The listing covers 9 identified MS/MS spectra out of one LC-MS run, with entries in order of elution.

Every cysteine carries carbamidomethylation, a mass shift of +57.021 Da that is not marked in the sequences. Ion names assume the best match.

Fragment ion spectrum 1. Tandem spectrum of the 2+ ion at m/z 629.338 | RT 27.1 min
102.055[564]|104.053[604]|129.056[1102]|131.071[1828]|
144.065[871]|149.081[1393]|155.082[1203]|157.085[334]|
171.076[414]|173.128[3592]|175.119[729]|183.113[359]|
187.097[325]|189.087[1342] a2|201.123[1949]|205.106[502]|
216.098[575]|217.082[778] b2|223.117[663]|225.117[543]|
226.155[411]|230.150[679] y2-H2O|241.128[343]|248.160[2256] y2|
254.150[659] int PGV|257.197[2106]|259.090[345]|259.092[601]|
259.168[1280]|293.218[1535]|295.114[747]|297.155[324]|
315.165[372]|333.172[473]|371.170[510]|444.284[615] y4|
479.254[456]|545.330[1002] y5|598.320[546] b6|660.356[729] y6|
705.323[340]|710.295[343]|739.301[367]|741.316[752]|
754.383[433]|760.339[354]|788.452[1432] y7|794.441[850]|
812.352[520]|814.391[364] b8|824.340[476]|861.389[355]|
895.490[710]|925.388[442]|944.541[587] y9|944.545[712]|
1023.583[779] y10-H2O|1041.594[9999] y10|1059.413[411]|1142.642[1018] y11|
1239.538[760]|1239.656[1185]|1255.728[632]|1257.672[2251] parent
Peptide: DTPGVKDTPVTK
ID confidence: 0.99
Theoretical neutral mass: 1256.6612 Da | Share of listed intensity explained: 41%

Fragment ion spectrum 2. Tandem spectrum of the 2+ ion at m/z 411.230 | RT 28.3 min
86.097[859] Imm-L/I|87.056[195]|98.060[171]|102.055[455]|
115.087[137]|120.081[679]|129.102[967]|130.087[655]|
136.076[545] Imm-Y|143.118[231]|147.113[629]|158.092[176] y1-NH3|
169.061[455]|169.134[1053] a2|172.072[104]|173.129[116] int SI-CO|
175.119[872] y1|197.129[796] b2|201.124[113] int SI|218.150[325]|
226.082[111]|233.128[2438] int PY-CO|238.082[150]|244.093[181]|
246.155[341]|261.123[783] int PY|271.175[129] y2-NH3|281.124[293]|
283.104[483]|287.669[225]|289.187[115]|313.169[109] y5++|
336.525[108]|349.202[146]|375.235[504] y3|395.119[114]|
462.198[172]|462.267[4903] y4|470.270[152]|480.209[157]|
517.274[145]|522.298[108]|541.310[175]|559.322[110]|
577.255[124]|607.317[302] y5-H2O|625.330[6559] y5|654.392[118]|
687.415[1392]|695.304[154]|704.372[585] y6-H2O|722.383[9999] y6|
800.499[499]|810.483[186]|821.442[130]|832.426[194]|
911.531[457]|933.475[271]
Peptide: VPYSSIR
ID confidence: 0.99
Theoretical neutral mass: 820.4443 Da | Share of listed intensity explained: 72%

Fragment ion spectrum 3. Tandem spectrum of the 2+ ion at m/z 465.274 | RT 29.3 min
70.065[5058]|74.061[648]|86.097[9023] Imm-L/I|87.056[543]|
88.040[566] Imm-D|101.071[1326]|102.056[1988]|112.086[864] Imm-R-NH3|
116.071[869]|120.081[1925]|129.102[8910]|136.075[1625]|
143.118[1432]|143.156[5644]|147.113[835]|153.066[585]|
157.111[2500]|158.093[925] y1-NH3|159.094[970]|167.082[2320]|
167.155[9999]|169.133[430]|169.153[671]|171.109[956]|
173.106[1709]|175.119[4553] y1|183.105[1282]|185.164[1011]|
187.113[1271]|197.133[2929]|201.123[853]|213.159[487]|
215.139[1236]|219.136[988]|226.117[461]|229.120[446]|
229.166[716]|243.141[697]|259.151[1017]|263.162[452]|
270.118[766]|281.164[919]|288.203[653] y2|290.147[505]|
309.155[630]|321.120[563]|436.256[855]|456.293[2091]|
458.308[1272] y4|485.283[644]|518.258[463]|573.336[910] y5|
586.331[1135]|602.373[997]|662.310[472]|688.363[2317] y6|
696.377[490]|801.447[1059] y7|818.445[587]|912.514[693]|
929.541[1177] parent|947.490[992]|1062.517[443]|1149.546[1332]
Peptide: KLDDAVLR
ID confidence: 0.99
Theoretical neutral mass: 928.5342 Da | Share of listed intensity explained: 23%
Likely co-fragmented peptide: EISDETDRITGR, charge 3, m/z 464.56; its peaks: y5 = 602.373, y7 = 818.445, y8 = 947.490, y9 = 1062.517, y10 = 1149.546

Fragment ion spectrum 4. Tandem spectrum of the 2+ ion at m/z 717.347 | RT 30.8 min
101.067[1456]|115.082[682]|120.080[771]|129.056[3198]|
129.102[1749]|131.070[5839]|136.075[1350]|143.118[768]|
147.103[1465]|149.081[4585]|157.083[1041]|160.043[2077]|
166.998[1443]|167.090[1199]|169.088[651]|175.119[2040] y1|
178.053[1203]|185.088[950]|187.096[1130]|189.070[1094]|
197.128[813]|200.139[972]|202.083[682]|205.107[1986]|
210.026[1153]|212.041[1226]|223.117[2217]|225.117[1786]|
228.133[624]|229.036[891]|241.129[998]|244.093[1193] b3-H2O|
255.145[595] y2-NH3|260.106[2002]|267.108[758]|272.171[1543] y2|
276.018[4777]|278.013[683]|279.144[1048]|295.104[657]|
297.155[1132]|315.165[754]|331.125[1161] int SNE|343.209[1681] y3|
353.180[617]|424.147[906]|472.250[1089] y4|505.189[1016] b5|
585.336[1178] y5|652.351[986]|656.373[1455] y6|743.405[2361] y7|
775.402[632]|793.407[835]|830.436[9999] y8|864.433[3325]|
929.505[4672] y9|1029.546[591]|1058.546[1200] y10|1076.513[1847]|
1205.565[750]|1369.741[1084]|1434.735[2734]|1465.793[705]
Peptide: SSSNEVSSAIEAPR
ID confidence: 0.99
Theoretical neutral mass: 1432.6794 Da | Share of listed intensity explained: 30%

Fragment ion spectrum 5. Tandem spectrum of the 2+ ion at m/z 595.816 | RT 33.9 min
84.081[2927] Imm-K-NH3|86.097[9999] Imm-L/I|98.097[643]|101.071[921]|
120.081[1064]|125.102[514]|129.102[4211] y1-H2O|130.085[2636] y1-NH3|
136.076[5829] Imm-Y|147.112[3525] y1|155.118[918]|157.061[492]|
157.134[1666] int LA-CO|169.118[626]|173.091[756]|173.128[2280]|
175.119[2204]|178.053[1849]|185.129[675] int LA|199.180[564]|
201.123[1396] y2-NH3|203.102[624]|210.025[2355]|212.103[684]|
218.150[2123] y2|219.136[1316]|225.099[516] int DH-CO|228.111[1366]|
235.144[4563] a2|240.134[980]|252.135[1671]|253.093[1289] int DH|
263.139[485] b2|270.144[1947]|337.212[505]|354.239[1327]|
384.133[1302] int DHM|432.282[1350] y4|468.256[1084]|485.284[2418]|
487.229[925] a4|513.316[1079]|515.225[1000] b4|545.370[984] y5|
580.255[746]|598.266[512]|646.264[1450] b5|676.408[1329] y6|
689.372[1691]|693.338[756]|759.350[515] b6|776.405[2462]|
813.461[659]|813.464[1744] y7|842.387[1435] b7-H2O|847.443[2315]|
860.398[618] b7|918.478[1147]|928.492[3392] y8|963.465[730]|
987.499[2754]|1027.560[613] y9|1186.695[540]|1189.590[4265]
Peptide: YVDHMITLAK
ID confidence: 0.99
Theoretical neutral mass: 1189.6165 Da | Share of listed intensity explained: 55%

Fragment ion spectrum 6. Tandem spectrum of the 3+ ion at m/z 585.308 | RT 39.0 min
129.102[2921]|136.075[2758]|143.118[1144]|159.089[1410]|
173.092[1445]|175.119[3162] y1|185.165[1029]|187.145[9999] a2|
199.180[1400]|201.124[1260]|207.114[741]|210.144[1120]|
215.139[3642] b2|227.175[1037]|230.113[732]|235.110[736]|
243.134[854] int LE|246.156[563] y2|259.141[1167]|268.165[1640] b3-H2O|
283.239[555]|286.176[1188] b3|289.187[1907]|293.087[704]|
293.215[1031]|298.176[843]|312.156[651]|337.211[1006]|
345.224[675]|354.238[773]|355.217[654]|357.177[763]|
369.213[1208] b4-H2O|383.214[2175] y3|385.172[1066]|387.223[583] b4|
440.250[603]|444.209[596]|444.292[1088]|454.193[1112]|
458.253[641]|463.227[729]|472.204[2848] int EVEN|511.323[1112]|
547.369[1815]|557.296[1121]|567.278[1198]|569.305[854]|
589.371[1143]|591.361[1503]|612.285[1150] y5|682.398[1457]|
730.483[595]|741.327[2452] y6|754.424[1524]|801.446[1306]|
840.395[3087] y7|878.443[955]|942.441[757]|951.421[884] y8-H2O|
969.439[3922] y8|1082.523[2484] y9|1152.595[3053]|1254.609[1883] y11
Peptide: TLATLTALEVENDHAR
ID confidence: 0.99
Theoretical neutral mass: 1752.9006 Da | Share of listed intensity explained: 45%
Likely co-fragmented peptide: TAINAKPDSVYFVVAR, charge 3, m/z 584.32; its peaks: b2 = 173.092, y3 = 345.224, y4 = 444.292, y5 = 591.361, y6 = 754.424

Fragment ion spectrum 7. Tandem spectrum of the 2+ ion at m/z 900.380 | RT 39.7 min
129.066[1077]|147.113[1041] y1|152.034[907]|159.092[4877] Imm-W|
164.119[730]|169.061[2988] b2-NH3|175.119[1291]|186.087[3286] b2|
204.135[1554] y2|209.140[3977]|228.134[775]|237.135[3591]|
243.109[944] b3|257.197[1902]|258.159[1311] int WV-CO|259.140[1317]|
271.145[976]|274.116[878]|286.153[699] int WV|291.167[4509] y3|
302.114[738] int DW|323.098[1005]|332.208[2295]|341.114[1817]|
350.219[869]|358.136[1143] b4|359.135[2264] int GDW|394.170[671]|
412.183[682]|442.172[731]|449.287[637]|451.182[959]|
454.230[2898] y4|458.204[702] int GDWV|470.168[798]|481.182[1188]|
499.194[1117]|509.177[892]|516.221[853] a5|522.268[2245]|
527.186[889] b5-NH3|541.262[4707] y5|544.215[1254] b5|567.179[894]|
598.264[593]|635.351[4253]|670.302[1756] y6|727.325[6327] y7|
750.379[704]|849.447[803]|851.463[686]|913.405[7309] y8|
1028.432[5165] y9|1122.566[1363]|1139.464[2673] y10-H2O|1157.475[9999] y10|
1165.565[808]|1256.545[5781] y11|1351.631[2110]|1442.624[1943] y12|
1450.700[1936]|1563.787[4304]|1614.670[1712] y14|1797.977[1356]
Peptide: GQGDWVEDWGESYSGK
ID confidence: 0.99
Theoretical neutral mass: 1798.7435 Da | Share of listed intensity explained: 60%

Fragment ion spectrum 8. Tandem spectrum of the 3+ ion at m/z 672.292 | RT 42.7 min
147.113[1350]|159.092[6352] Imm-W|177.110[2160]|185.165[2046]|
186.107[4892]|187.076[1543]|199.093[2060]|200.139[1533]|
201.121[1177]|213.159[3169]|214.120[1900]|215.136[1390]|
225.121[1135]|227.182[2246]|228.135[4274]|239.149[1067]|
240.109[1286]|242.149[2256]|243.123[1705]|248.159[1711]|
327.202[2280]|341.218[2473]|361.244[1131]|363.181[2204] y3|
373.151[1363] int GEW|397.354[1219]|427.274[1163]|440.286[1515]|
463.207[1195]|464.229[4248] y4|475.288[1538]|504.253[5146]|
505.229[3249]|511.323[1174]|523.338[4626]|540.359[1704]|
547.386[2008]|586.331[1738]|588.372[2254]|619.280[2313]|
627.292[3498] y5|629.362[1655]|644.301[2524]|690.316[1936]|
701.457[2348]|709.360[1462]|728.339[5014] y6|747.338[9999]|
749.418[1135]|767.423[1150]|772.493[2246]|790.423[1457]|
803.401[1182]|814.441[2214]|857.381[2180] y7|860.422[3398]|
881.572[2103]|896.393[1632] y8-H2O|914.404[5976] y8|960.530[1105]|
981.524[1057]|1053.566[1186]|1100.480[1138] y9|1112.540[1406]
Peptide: GQGEWIEDWGETYTGMR
ID confidence: 0.90
Theoretical neutral mass: 2013.8527 Da | Share of listed intensity explained: 23%

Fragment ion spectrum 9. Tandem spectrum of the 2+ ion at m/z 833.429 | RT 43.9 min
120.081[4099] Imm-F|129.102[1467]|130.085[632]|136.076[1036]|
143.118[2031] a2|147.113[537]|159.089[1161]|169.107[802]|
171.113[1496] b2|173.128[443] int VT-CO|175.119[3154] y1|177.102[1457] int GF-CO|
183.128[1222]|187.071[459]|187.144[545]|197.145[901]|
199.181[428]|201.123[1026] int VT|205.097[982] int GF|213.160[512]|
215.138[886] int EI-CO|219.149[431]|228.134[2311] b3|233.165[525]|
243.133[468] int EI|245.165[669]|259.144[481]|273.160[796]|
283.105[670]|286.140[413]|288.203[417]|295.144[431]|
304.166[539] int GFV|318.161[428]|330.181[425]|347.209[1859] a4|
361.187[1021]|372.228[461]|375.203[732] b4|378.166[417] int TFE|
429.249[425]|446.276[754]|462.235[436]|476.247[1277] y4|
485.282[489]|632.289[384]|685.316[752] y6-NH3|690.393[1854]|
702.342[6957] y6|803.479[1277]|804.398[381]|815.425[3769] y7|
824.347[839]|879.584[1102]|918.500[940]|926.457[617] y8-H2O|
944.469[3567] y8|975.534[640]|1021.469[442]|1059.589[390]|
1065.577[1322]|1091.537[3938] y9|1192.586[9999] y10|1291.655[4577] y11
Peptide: GIGFVTFEIPESVDR
ID confidence: 0.99
Theoretical neutral mass: 1664.8410 Da | Share of listed intensity explained: 67%

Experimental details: The study examines the role of acylamino acid-releasing enzymes (AARE), proteases acting on oxidized proteins, in plant ageing in the moss Physcomitrella and in Arabidopsis. Proteomics here covers immunoprecipitations of Citrine-tagged PpAARE isoforms from Physcomitrella protonema to identify the tagged protein and its interaction partners, including other AARE isoforms. Protonema extracts; anti-GFP (GFP-Trap) immunoprecipitation of Citrine-tagged AARE; SDS-PAGE band excision or on-bead trypsin digestion, C18 StageTips; nanoLC-MS/MS on Orbitrap Q Exactive Plus; Mascot and MaxQuant label-free quantification. Recorded for this sample: organism: Physcomitrella patens. The protease here was trypsin.